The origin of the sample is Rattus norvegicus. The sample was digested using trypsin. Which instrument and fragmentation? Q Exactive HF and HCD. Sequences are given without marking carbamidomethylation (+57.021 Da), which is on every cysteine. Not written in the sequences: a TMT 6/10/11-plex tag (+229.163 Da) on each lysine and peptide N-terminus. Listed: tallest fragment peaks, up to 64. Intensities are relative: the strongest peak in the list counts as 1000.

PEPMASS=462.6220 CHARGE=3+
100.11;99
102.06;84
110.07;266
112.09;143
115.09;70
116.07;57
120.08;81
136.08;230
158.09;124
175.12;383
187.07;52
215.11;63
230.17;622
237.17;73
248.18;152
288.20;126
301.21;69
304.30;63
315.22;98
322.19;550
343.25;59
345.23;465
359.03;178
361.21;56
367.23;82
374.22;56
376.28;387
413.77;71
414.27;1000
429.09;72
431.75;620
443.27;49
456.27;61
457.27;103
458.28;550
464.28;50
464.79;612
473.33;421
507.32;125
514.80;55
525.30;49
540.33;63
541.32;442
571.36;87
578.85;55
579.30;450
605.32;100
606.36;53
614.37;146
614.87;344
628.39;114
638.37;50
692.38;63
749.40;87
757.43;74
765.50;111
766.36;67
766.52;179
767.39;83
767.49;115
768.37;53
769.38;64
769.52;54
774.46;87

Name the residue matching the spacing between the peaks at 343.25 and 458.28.
The peaks are 115.03 apart, matching aspartate (D) with residue mass 115.03.

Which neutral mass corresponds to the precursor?
Take the m/z, subtract 1.00728, multiply what remains by 3, and you get 1384.844 Da.

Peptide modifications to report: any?
The answer is no.

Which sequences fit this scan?
LDLGERPK (prob. 99%)

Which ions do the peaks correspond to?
{"230.17": "whole tag", "464.79": "y6^2", "458.28": "b2", "473.33": "y2", "376.28": "y1", "112.09": "R-NH3 immonium", "628.39": "b4", "457.27": "b6^2", "315.22": "y3^2", "102.06": "E immonium", "757.43": "b5", "237.17": "y2^2", "343.25": "b1"}

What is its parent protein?
Cilia- and flagella-associated protein 418 (Cfap418, Q6AY71), residues 24 to 31.

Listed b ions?
b1, b2, b4, b5 and b6.

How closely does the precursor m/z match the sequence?
Referenced to the computed m/z of 462.6221, the error is -0.2 ppm.

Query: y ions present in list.
y1, y2, y3 and y6.